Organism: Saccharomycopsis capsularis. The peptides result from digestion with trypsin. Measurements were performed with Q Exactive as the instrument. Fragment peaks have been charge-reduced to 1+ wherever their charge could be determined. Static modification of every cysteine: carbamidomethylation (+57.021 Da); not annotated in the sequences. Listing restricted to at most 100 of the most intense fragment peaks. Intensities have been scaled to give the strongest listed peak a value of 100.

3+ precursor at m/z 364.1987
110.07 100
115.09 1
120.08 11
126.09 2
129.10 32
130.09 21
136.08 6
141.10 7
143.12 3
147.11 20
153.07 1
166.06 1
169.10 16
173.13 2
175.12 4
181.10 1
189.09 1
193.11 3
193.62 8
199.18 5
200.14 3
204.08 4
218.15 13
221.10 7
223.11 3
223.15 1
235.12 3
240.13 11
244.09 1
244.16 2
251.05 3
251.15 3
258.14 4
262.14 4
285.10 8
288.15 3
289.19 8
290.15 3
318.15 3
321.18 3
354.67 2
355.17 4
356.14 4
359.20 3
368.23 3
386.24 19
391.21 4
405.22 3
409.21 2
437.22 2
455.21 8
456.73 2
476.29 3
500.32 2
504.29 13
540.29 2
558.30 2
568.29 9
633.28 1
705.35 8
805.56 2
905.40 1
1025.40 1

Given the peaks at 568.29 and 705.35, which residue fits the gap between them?
The spacing of 137.06 matches histidine (H), whose residue mass is 137.06.

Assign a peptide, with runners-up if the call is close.
HM(ox)AVLHPAAK
Estimated confidence: confident

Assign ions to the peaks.
110.07 is Imm-H | 129.10 is y1-H2O | 130.09 is y1-NH3 | 147.11 is y1 | 386.24 is y4 | 169.10 is internal PA | 218.15 is y2 | 504.29 is b5-CH4SO | 240.13 is internal PAA | 568.29 is b5 | 289.19 is y3 | 455.21 is b4 | 193.62 is y4++ | 705.35 is b6 | 285.10 is b2 | 141.10 is internal PA-CO | 221.10 is b2-CH4SO | 356.14 is b3 | 391.21 is b4-CH4SO | 200.14 is y2-H2O | 251.15 is internal LH | 368.23 is y7++ | 318.15 is internal M(ox)AV | 235.12 is internal HP | 540.29 is a5 | 437.22 is b8++ | 223.15 is internal LH-CO

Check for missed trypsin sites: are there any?
None were missed.

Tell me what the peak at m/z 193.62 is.
The ion y4++ gives the peak at m/z 193.62; it corresponds to the last 4 residues (PAAK), charge 2+.

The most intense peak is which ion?
m/z 110.07 is identified as Imm-H, representing the immonium ion of histidine.

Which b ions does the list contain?
b2, b3, b4, b5, b6 and b8.